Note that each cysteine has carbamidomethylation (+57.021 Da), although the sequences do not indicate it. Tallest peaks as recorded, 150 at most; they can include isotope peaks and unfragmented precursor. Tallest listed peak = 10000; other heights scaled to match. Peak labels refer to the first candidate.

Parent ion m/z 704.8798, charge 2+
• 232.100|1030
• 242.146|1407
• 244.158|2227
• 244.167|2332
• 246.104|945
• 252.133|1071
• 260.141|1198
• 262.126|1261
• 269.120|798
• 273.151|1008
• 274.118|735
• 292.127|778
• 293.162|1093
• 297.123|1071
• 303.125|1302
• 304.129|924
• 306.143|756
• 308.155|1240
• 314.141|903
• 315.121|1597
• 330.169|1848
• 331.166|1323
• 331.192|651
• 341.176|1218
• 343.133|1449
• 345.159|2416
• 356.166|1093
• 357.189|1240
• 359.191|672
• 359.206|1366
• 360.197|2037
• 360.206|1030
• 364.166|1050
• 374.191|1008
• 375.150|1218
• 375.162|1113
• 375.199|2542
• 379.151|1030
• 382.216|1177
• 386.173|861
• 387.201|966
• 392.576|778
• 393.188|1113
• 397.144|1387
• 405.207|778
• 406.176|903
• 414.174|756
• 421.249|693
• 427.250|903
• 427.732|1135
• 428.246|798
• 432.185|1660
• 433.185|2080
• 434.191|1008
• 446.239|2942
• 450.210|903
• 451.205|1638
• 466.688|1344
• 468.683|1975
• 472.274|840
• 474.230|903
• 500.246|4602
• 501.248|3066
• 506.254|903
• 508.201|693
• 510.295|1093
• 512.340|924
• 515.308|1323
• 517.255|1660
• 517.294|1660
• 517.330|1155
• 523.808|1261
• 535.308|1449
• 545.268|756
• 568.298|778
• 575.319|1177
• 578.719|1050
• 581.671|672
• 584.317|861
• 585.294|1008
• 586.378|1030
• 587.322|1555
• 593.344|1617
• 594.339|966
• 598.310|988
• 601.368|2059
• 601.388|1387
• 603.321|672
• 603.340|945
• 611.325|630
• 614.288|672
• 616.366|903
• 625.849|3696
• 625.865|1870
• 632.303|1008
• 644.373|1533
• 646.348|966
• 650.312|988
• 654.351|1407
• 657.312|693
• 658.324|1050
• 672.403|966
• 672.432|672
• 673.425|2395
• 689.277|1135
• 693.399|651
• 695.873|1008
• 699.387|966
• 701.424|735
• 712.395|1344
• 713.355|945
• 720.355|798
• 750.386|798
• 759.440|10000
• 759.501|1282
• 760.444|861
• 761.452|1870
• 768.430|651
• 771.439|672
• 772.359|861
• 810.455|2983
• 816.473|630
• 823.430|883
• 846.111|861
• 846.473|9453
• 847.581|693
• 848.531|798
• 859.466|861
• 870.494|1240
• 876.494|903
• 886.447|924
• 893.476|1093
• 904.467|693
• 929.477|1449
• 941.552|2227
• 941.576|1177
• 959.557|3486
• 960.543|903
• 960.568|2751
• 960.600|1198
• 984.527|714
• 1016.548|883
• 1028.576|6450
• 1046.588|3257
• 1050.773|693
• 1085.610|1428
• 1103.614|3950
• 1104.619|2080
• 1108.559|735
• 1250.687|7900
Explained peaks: y2 (244.167); internal-FGS-H2O (274.118); internal-FGS (292.127); b3 (306.143); b4-H2O (345.159); internal-LSSA (359.191); y3 (375.199); b5-H2O (432.185); y10++ (523.808); b6-H2O (545.268); y5 (601.368); y12++ (625.849); b7-H2O (632.303); b7 (650.312); y6 (672.403); precursor-H2O++ (695.873); y7 (759.440); y7 iso1 (760.444); y8 (846.473); y9-H2O (941.552); y9 (959.557); y9 iso1 (960.568); b11-H2O (1016.548); y10-H2O (1028.576); y10 (1046.588); y11-H2O (1085.610); y11 (1103.614); y11 iso1 (1104.619); y12 (1250.687)
Peptide: SAFGSLSSALLMPK 0.99
Theoretical neutral mass: 1407.7432 Da
Mass error: +1.3 ppm
Share of listed intensity explained: 36%
Bond coverage: 10 of 13
Taxon: Caulobacter vibrioides
Neutral mass: 1407.745 Da
Order not shown by the fragments: S1-A2, P13-K14

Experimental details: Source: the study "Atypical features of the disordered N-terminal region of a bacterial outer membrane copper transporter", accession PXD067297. The sample analysed here came from Caulobacter vibrioides NA1000. Recorded for this sample: strain: NA1000; medium: PYE. The digesting enzyme was trypsin. The spectra were recorded on timsTOF Pro.